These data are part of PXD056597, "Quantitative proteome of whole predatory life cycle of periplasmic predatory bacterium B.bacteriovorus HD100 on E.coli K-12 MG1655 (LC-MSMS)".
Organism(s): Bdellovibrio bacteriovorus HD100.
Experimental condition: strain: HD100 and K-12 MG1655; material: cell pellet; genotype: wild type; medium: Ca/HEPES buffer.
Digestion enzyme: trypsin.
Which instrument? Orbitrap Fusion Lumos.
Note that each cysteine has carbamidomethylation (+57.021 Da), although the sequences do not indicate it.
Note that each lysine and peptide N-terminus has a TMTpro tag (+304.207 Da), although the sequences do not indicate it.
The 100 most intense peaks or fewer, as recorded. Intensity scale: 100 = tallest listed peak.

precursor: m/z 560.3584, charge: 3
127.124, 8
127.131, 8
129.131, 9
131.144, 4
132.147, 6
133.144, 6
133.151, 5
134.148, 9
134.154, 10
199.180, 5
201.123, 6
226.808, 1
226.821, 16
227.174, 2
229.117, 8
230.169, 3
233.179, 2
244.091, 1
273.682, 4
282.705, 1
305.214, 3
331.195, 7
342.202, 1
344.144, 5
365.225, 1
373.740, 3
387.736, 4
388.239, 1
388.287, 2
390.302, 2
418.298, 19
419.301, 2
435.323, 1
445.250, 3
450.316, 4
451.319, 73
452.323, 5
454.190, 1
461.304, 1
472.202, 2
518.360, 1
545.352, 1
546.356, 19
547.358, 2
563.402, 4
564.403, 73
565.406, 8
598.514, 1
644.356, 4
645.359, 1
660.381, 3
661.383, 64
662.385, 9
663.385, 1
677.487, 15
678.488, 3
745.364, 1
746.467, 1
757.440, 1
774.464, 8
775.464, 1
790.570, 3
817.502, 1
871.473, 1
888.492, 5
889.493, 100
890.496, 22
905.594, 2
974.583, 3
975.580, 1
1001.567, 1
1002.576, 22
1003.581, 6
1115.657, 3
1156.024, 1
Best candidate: LQDIDLLIK
Confidence: 99%
Not ruled out: none close
Modified residues: only the fixed ones
Explained intensity: 89%
Backbone bonds with an ion: 8 of 8
Taxon: Bdellovibrio bacteriovorus
Interpreted peaks: 127.124 tag reporter, 127.131 tag reporter, 129.131 tag reporter, 131.144 tag reporter, 132.147 tag reporter, 133.144 tag reporter, 133.151 tag reporter, 134.148 tag reporter, 134.154 tag reporter, 199.180 int. LL-CO, 201.123 int. DI-CO, 227.174 int. LL, 229.117 int. DI, 244.091 int. QD, 282.705 y_2^2, 305.214 intact tag, 342.202 int. IDL, 344.144 int. DID, 390.302 a_1, 418.298 b_1, 419.301 b_1 iso1, 451.319 y_1, 452.323 y_1 iso1, 472.202 int. QDID, 518.360 a_2, 546.356 b_2, 547.358 b_2 iso1, 564.403 y_2, 565.406 y_2 iso1, 644.356 b_3-NH3, 645.359 b_3-NH3 iso1, 661.383 b_3, 662.385 b_3 iso1, 663.385 b_3 iso2, 677.487 y_3, 678.488 y_3 iso1, 746.467 a_4, 757.440 b_4-NH3, 774.464 b_4, 775.464 b_4 iso1, 790.570 y_4, 889.493 b_5, 890.496 b_5 iso1, 905.594 y_5, 974.583 a_6, 975.580 a_6 iso1, 1002.576 b_6, 1003.581 b_6 iso1, 1115.657 b_7